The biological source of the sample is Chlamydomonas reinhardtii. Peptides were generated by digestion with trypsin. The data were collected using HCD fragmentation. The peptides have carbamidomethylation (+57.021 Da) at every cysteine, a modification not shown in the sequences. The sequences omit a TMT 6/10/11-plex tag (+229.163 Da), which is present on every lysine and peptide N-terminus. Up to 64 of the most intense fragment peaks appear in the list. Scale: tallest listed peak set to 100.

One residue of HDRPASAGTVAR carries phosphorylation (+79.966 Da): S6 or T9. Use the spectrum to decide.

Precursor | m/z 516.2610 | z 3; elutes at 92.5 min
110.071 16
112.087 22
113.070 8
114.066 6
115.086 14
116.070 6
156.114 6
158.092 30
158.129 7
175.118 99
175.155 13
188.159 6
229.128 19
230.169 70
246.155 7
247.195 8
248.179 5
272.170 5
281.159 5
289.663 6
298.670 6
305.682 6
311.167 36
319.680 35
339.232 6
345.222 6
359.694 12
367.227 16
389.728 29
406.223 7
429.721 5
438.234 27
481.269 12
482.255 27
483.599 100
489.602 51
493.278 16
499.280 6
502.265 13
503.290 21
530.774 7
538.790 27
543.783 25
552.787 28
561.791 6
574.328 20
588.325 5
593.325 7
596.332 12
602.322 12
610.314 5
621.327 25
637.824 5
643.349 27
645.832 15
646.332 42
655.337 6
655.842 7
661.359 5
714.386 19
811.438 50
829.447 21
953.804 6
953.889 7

The peptide is HDRPAS[Phospho]AGTVAR, with the modification on S6. The ion evidence from y5 at 503.290 and y6 at 574.328 matches a modified S6 and not a modification on T9.

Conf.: 99%
Fragment ions: 110.071: imm H, 112.087: imm R-NH3, 158.092: y1-NH3, 175.118: y1, 229.128: y2-NH3, 230.169: whole tag, 246.155: y2, 311.167: b3-NH3(2+), 319.680: b3(2+), 339.232: a1, 345.222: y3, 359.694: b4-NH3(2+), 367.227: b1, 406.223: y9-H3PO4(2+), 438.234: b6-H3PO4(2+), 482.255: b2, 483.599: parent-H3PO4(3+), 502.265: b8-H3PO4(2+), 503.290: y5, 552.787: b9-H3PO4(2+), 574.328: y6, 602.322: b10-H3PO4(2+), 621.327: b3-NH3, 643.349: y7-H3PO4, 714.386: y8-H3PO4, 811.438: y9-H3PO4